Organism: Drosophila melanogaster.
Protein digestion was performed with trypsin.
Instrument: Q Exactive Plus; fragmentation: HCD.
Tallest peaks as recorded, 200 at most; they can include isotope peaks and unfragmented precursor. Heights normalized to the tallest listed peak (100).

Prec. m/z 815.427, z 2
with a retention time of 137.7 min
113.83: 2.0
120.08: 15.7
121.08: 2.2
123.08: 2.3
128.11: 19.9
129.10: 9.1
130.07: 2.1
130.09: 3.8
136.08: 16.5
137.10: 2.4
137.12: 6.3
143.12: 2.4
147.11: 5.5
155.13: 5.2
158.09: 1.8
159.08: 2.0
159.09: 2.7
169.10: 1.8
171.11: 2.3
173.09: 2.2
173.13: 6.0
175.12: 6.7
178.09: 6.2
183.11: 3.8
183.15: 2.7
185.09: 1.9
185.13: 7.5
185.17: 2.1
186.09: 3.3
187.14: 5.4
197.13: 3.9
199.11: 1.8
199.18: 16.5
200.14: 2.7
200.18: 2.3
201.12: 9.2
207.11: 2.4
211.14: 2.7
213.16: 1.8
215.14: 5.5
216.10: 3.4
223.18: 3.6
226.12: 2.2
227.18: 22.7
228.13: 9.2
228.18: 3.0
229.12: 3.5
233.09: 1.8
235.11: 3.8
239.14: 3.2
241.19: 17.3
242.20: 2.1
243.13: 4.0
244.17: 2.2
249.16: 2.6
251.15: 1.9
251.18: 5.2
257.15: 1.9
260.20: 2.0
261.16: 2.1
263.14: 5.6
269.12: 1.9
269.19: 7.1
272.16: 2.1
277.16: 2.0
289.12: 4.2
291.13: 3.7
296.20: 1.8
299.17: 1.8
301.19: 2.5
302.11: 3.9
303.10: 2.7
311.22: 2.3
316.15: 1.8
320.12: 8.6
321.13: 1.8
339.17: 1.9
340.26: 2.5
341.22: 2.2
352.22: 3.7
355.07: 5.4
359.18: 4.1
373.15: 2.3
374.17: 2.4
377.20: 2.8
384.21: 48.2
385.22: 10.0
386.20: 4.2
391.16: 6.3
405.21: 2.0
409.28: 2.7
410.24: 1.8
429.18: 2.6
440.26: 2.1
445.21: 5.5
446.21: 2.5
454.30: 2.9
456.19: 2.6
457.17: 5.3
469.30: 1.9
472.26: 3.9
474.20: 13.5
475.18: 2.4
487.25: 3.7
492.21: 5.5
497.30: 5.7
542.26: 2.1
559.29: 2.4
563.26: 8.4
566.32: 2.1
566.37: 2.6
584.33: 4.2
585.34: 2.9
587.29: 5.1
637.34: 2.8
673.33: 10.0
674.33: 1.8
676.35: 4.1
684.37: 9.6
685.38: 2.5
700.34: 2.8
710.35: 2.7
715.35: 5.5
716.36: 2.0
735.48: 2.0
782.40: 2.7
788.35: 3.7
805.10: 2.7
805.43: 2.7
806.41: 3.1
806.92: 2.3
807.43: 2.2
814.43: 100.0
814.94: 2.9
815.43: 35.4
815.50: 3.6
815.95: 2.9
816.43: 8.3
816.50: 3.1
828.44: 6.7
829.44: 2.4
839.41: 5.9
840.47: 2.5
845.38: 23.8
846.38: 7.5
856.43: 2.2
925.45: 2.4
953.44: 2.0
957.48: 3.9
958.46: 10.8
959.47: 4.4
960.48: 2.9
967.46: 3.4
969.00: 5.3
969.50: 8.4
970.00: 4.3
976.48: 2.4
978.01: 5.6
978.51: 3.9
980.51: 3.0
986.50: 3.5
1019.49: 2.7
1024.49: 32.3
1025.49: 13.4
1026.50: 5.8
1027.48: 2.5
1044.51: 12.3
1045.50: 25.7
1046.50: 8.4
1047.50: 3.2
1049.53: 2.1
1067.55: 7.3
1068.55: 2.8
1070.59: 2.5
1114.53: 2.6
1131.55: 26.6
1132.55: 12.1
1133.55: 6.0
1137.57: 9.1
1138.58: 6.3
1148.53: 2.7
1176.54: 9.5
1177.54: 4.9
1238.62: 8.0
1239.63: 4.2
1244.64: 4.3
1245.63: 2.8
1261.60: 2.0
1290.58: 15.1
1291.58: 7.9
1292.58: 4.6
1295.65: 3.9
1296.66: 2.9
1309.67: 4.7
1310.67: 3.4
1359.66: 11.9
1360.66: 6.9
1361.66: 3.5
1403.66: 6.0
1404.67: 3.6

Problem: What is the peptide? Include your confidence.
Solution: LLINMSIGDWTSNR[Label:13C(6)15N(4)] (strong, 90%)

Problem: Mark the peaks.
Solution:
  185.13 y1
  299.17 y2
  386.20 y3
  487.25 y4
  673.33 y5
  788.35 y6
  845.38 y7
  958.46 y8
  1045.50 y9
  1176.54 y10
  1290.58 y11
  1403.66 y12
  227.18 b2
  340.26 b3
  454.30 b4
  1244.64 b11
  1027.48 y9-H2O
  199.18 a2
  806.41 parent-H2O++
  341.22 int LIN
  359.18 int INM
  446.21 int INMS
  472.26 int LINM
  159.09 imm W
  200.18 a2 isotope
  228.18 b2 isotope
  674.33 y5 isotope
  806.92 parent-H2O++ isotope
  846.38 y7 isotope
  959.47 y8 isotope
  960.48 y8 2nd isotope
  1046.50 y9 isotope
  1047.50 y9 2nd isotope
  1177.54 y10 isotope
  1245.63 b11 isotope
  1291.58 y11 isotope
  1292.58 y11 2nd isotope
  1404.67 y12 isotope

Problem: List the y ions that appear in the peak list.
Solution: y1, y2, y3, y4, y5, y6, y7, y8, y9, y10, y11 and y12.

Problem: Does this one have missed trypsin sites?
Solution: No.

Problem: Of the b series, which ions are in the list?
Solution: b2, b3, b4 and b11.